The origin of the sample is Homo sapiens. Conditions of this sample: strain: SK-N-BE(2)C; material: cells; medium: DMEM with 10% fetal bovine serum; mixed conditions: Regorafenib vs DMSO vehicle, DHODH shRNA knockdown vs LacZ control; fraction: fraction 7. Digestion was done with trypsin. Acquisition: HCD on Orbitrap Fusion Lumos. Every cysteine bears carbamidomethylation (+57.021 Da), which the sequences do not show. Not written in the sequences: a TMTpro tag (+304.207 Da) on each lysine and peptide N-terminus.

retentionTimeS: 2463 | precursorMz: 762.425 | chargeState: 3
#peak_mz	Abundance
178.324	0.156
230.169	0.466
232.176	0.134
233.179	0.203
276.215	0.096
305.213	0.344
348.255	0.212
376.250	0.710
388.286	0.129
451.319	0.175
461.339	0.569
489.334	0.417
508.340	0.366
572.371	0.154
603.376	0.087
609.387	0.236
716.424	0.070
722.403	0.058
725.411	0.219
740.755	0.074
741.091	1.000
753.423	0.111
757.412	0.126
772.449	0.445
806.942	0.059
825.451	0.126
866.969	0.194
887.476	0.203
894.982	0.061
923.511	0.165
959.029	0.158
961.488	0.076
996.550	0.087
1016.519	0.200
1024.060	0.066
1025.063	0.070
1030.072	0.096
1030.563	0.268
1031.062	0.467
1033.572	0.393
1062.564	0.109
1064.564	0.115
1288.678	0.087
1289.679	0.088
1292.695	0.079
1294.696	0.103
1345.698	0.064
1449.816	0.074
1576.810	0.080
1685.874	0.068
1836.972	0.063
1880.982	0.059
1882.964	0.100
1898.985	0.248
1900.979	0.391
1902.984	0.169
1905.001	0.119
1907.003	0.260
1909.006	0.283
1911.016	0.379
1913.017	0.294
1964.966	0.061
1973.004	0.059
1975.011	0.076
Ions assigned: 305.213 [tag ion] | 348.255 [a1] | 376.250 [b1] | 451.319 [y1] | 461.339 [a2] | 489.334 [b2] | 508.340 [y2] | 572.371 [b3-CH4SO] | 609.387 [y3] | 716.424 [b5-CH4SO] | 741.091 [precursor-CH4SO^3] | 753.423 [y8^2] | 757.412 [b9^2] | 772.449 [y4] | 825.451 [y10^2] | 887.476 [y5] | 1016.519 [y6] | 1449.816 [b9-CH4SO]
Shortlist:
#1 AIM[Oxidation]GSGKEDYTGK [very high, 99%]
Modified residues: oxidation on M3
Intensity explained: 44%
Backbone bonds with an ion: 10 of 12
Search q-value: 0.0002
Taxon: Homo sapiens